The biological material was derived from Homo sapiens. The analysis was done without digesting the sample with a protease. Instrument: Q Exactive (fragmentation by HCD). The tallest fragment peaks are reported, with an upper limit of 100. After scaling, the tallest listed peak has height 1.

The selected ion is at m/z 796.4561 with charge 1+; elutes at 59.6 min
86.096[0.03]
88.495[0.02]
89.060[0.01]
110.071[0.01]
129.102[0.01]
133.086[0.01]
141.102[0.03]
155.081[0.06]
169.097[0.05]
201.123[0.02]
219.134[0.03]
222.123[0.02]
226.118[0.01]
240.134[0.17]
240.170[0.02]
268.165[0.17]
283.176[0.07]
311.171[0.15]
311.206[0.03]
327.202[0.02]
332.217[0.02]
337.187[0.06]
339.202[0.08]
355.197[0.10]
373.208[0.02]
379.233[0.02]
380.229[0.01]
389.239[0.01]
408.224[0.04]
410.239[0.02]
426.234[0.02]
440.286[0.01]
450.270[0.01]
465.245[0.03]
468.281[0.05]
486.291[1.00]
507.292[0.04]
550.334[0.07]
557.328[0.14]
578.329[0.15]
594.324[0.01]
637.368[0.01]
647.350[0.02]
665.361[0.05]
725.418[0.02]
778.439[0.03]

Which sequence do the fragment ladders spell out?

Precursor at m/z 796.4561 and 1+, hence neutral mass 795.449 Da.

The y series is read from the C-terminus and starts from water plus a proton (19.018):
y2 219.134: +200.116 = a gap (could be L/I + S, or T + V, in either order)
y3 332.217: +113.083 = L/I
y4 389.239: +57.022 = G
y5 486.291: +97.052 = P
y6 557.328: +71.037 = A
y8 725.418: +168.090 = a gap (could be A + P, in either order)
From the last y ion up to MH+: 71.04 = A

Starting from a proton (1.007), the b series reads from the N-terminus:
b2 169.097: +168.090 = a gap (could be A + P, in either order)
b3 240.134: +71.037 = A
b4 311.171: +71.037 = A
b5 408.224: +97.053 = P
b6 465.245: +57.021 = G
b7 578.329: +113.084 = L/I
b8 665.361: +87.032 = S
End of the b ladder to MH+ - H2O: 113.08 = L/I

The complement of y 725.418 lies 97.05 from b 169.097: P

The sequence assigned to this spectrum is APAAPGLSL, and its computed mass is 795.449 Da. The ladders do not distinguish L from I.

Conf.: very strong, 99%
Identified fragments: 219.134: y2, 332.217: y3, 389.239: y4, 486.291: y5, 557.328: y6, 725.418: y8, 169.097: b2, 240.134: b3, 311.171: b4, 408.224: b5, 465.245: b6, 578.329: b7, 665.361: b8, 201.123: y2-H2O, 468.281: y5-H2O, 647.350: b8-H2O, 141.102: a2, 283.176: a4, 380.229: a5, 550.334: a7, 637.368: a8, 778.439: prec-H2O, 155.081: int(PG), 226.118: int(APG), 268.165: int(PGL), 337.187: int(PAAP), 339.202: int(APGL), 355.197: int(PGLS), 507.292: int(PAAPGL), 86.096: L/I immonium